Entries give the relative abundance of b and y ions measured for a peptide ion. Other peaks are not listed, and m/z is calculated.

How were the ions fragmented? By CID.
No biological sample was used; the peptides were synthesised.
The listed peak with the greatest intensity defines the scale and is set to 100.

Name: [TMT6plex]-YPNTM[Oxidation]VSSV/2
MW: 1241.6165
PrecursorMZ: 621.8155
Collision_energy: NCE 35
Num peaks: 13
205.1183 4 y2+
292.1503 8 y3+
391.2187 5 y4+
393.2336 7 b1+
490.2863 2 b2+
538.2542 1 y5+
604.3292 100 b3+
639.3018 1 y6+
705.3769 2 b4+
850.3975 6 y8+
852.4123 16 b5+
951.4807 31 b6+
1038.5127 12 b7+

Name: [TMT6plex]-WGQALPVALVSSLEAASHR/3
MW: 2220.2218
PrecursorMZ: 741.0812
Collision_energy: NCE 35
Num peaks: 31
312.1779 5 y2+
399.2099 12 y3+
416.2495 3 b1+
470.2470 11 y4+
473.2710 47 b2+
479.2411 4 y9++
528.7753 9 y10++
541.2841 21 y5+
585.3173 4 y11++
601.3296 9 b3+
620.8359 11 y12++
670.3267 43 y6+
672.3667 24 b4+
718.8964 49 y14++
775.4385 29 y15++
783.4108 24 y7+
785.4507 100 b5+
810.9570 1 y16++
870.4428 26 y8+
874.9863 3 y17++
882.5035 3 b6+
903.4971 4 y18++
957.4749 66 y9+
981.5719 9 b7+
1052.6090 25 b8+
1056.5432 21 y10+
1165.6931 11 b9+
1169.6273 5 y11+
1240.6644 5 y12+
1264.7615 5 b10+
1339.7328 1 y13+

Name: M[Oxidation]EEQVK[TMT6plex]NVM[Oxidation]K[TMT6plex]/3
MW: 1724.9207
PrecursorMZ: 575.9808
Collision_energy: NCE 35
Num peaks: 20
262.1592 2 y2++
277.0853 4 b2+
311.6934 2 y3++
368.7149 2 y4++
376.2757 14 y1+
406.1279 5 b3+
495.7600 39 b6++
523.3112 100 y2+
534.1865 16 b4+
547.3438 42 y5++
552.7815 27 b7++
596.8781 14 y6++
602.3157 77 b8++
622.3796 11 y3+
633.2549 8 b5+
660.9073 8 y7++
675.8334 10 b9++
725.4286 10 y8++
736.4225 15 y4+
990.5128 4 b6+

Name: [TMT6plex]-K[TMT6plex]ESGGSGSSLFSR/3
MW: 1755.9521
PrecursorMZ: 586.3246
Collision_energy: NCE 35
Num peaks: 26
175.1190 5 y1+
262.1510 2 y2+
294.2177 8 b1++
358.7390 44 b2++
402.2550 19 b3++
409.2194 6 y3+
430.7657 11 b4++
459.2765 13 b5++
502.7925 15 b6++
522.3035 8 y4+
531.3032 18 b7++
574.8192 29 b8++
609.3355 47 y5+
618.3353 100 b9++
674.8773 90 b10++
696.3675 6 y6+
716.4707 3 b2+
748.4115 52 b11++
753.3890 11 y7+
791.9275 68 b12++
803.5027 15 b3+
840.4210 6 y8+
897.4424 8 y9+
954.4639 13 y10+
1041.4960 21 y11+
1170.5386 8 y12+

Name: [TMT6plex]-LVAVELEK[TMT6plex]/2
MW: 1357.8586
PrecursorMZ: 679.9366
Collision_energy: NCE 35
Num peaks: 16
343.2543 80 b1+
376.2757 60 y1+
442.3227 75 b2+
459.2789 1 y6++
505.3183 41 y2+
508.8131 3 y7++
513.3598 79 b3+
612.4282 69 b4+
618.4024 70 y3+
741.4708 64 b5+
747.4450 72 y4+
846.5134 52 y5+
854.5549 33 b6+
917.5505 100 y6+
983.5975 41 b7+
1016.6190 86 y7+

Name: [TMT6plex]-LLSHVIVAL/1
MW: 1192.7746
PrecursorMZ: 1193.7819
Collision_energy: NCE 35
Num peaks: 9
456.3383 6 b2+
543.3704 5 b3+
680.4293 28 b4+
738.4509 1 y7+
779.4977 62 b5+
851.5349 1 y8+
892.5817 70 b6+
991.6501 99 b7+
1062.6873 100 b8+

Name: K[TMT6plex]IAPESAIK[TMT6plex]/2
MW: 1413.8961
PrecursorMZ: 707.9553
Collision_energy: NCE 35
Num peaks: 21
376.2757 57 y1+
384.7445 2 b5++
388.7394 2 y5++
428.2605 2 b6++
471.3492 43 b2+
472.7843 11 y7++
489.3598 21 y2+
520.3211 3 b8++
529.3264 5 y8++
542.3864 62 b3+
560.3969 14 y3+
639.4391 2 b4+
647.4290 36 y4+
768.4817 23 b5+
776.4716 6 y5+
855.5137 11 b6+
873.5243 100 y6+
926.5508 24 b7+
944.5614 51 y7+
1039.6349 43 b8+
1057.6455 11 y8+

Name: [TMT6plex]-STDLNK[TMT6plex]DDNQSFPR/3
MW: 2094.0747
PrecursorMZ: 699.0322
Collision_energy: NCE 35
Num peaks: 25
272.1717 3 y2+
317.2022 2 b1+
418.2499 2 b2+
419.2401 3 y3+
489.7174 1 y8++
506.2722 3 y4+
533.2769 49 b3+
559.3345 6 b6++
616.8480 47 b7++
634.3307 3 y5+
646.3609 6 b4+
668.3464 5 y9++
674.3615 100 b8++
725.3678 4 y10++
731.3829 7 b9++
748.3737 58 y6+
760.4039 2 b5+
781.9099 84 y11++
795.4122 10 b10++
839.4233 15 y12++
863.4006 28 y7+
889.9471 8 y13++
912.4624 18 b12++
960.9888 20 b13++
978.4276 5 y8+

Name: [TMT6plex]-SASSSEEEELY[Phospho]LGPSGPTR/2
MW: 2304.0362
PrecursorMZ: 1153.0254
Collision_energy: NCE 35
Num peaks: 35
373.2194 5 y3+
388.2393 13 b2+
430.2408 45 y4+
475.2714 11 b3+
514.2341 3 y9++
517.2729 4 y5+
562.3034 25 b4+
614.3256 54 y6+
635.2974 3 y11++
649.3354 16 b5+
671.3471 100 y7+
778.3781 59 b6+
784.4312 69 y8+
907.4206 76 b7+
959.4093 3 y17++
994.9279 6 y18++
1027.4608 60 y9+
1036.4633 76 b8+
1140.5449 33 y10+
1165.5059 53 b9+
1269.5875 4 y11+
1278.5898 65 b10+
1398.6301 17 y12+
1521.6195 59 b11+
1527.6727 23 y13+
1634.7036 58 b12+
1656.7153 4 y14+
1691.7251 33 b13+
1743.7473 16 y15+
1788.7778 3 b14+
1830.7793 17 y16+
1875.8098 3 b15+
1917.8114 12 y17+
1932.8313 5 b16+
1988.8485 10 y18+